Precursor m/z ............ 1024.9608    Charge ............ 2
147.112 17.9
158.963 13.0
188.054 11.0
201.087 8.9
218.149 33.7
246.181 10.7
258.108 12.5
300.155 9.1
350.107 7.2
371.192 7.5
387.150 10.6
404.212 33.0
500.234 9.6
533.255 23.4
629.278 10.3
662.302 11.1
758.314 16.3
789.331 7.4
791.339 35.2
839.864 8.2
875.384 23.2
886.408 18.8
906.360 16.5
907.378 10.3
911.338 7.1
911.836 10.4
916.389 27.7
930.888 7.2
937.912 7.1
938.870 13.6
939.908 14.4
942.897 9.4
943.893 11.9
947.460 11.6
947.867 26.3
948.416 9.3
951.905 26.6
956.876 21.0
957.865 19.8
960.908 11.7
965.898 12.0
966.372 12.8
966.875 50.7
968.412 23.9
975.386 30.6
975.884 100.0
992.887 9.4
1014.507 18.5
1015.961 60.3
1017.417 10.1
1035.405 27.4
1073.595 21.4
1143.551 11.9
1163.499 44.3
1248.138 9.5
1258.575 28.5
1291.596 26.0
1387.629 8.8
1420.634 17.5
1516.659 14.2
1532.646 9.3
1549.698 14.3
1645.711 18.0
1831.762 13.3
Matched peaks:
m/z 147.112: y1
m/z 201.087: internal EA
m/z 218.149: y2
m/z 258.108: internal GEA
m/z 300.155: b3
m/z 371.192: b4
m/z 387.150: internal GEAE
m/z 404.212: y4
m/z 500.234: b5
m/z 533.255: y5
m/z 629.278: b6
m/z 662.302: y6
m/z 758.314: b7
m/z 791.339: y7
m/z 839.864: y14^2
m/z 875.384: y15^2
m/z 886.408: b8
m/z 906.360: y8
m/z 907.378: b16-18^2
m/z 916.389: b16^2
m/z 930.888: y16-18^2
m/z 939.908: y16^2
m/z 942.897: b17-18^2
m/z 951.905: b17^2
m/z 968.412: y17^2
m/z 1014.507: b9
m/z 1015.961: p-18^2
m/z 1035.405: y9
m/z 1143.551: b10
m/z 1163.499: y10
m/z 1258.575: b11
m/z 1291.596: y11
m/z 1387.629: b12
m/z 1420.634: y12
m/z 1516.659: b13
m/z 1532.646: y13-17
m/z 1549.698: y13
m/z 1645.711: b14
m/z 1831.762: b16
Rank 1: IGEAEEEKKEDEEEGEAK (99%)
Molecular formula: C83H133N21O39 | Mass error: +0.0 ppm | Explained intensity: 62% | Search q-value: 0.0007

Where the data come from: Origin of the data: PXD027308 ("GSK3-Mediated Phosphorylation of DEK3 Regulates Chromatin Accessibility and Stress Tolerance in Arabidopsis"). Sample organism: Arabidopsis thaliana. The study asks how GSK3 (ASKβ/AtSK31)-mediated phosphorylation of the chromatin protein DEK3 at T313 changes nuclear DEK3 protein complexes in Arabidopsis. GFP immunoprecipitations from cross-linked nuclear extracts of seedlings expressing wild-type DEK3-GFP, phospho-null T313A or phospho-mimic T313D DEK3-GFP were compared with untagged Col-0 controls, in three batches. Recorded for this sample: material: seedling nuclei; time: 10 days old; genotype: DEK3-GFP wild type; treatment: GFP immunoprecipitation; extract: anti-GFP pull-down of cross-linked nuclear extract. The enzyme used for digestion was trypsin. Instrument: Q Exactive (fragmentation by HCD).